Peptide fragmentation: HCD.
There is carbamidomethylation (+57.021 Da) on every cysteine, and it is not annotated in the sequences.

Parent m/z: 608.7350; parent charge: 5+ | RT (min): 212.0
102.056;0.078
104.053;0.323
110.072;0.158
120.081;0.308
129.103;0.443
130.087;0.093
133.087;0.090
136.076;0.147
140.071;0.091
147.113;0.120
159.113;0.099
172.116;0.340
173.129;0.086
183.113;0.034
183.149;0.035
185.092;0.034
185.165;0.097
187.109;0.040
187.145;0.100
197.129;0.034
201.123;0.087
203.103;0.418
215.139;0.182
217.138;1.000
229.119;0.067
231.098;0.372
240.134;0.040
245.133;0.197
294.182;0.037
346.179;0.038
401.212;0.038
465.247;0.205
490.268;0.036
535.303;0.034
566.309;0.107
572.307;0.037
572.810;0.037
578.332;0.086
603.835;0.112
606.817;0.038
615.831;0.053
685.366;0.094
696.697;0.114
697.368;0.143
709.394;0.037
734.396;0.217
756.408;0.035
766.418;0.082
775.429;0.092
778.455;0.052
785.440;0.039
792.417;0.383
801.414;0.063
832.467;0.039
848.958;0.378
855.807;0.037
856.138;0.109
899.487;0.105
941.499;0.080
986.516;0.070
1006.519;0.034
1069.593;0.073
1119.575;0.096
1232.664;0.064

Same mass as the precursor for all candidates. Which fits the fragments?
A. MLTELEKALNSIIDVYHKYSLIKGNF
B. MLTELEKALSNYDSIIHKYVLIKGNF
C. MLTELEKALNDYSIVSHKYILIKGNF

Option A: MLTELEKALNSIIDVYHKYSLIKGNF. The counts of b and y ions that match are 17 for A, 7 for B and 6 for C.

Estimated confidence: very high
Annotation: 102.06 [Imm-E], 104.05 [Imm-M], 110.07 [Imm-H], 120.08 [Imm-F], 136.08 [Imm-Y], 173.13 [internal SI-CO], 183.11 [internal SI-H2O], 187.15 [internal LT-CO], 197.13 [internal LT-H2O], 201.12 [internal SI], 203.10 [internal TE-CO], 215.14 [internal LT], 217.14 [a2], 229.12 [internal ID], 231.10 [internal TE], 245.13 [b2], 346.18 [b3], 465.25 [y4], 490.27 [y12^3+], 535.30 [y9^2+], 566.31 [y14^3+], 572.31 [b10^2+], 572.81 [b10^2+ iso1], 578.33 [y5], 603.84 [y10^2+], 606.82 [b11-H2O^2+], 615.83 [b11^2+], 685.37 [y11^2+], 778.46 [y7], 792.42 [y13^2+], 848.96 [y14^2+], 855.81 [y22^3+], 856.14 [y22^3+ iso1], 941.50 [y8], 1069.59 [y9]